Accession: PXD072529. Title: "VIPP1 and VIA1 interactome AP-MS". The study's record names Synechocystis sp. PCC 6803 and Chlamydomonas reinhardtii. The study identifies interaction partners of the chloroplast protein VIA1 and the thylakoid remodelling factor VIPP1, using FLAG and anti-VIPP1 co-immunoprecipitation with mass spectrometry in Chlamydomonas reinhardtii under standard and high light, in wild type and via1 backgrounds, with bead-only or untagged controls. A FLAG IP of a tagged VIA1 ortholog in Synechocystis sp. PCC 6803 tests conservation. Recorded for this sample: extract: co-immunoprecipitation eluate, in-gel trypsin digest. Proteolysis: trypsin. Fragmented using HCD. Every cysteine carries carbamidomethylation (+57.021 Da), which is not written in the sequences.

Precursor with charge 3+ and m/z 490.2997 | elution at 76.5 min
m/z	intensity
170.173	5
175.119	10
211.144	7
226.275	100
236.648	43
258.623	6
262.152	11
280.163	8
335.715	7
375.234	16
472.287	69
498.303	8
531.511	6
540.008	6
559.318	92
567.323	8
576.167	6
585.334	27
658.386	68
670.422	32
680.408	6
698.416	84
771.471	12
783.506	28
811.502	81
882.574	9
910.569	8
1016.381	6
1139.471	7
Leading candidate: IRVESLLVSPISR (secure)
Intensity explained: 81% | Backbone bonds with an ion: 9 of 12 | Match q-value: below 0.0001 | Protein: RNA helicase (CHLRE_03g182950v5, A0A2K3DXU4) | Location: 360-372
Fragment matches: 175.12: y1 | 211.14: internal PI | 236.65: y4²⁺ | 262.15: y2 | 280.16: y5²⁺ | 375.23: y3 | 472.29: y4 | 498.30: b4 | 559.32: y5 | 567.32: b5-H2O | 585.33: b5 | 658.39: y6 | 670.42: a6 | 680.41: b6-H2O | 698.42: b6 | 771.47: y7 | 783.51: a7 | 811.50: b7 | 882.57: a8 | 910.57: b8